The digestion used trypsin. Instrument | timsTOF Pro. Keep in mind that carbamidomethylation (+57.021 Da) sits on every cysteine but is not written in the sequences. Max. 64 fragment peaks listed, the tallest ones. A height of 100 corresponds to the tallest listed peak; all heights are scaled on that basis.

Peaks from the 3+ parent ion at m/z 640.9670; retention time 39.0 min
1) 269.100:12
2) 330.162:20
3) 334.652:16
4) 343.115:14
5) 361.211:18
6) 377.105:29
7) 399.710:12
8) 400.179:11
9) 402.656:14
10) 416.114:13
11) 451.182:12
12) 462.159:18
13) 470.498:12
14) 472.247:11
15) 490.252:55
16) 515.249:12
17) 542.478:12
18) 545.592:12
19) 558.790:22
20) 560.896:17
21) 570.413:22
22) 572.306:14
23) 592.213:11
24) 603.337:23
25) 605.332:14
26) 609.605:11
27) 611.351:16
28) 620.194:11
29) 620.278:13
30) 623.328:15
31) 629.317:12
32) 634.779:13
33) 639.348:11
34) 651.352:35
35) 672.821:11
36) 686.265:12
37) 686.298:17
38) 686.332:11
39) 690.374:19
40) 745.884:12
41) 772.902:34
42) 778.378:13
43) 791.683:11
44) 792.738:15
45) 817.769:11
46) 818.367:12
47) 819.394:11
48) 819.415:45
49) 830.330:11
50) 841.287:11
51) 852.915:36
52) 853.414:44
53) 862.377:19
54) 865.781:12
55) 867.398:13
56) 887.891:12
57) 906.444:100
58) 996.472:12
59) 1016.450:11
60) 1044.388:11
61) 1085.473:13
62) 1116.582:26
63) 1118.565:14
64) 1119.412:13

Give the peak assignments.
* 490.252 = y4
* 603.337 = y5 +L
* 690.374 = y6 +S
* 819.415 = y7 +E
* 906.444 = y8 +S
* 1116.582 = y10 +PI
* 558.790 = y10^2
* 651.352 = y12^2 +GK
* 772.902 = y14^2 +GW
* 852.915 = y15^2 +C
* 377.105 = b3 +TDC
* 472.247 = y4-H2O
* 1085.473 = b10-NH3
* 330.162 = int(ISE)
* 853.414 = y15^2+i

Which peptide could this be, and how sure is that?
TDCGWGKPISESLESVR
Estimated probability: 99%
Other candidates: none

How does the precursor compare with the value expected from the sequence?
Calculation gives m/z 640.9755, hence an error of -13.3 ppm.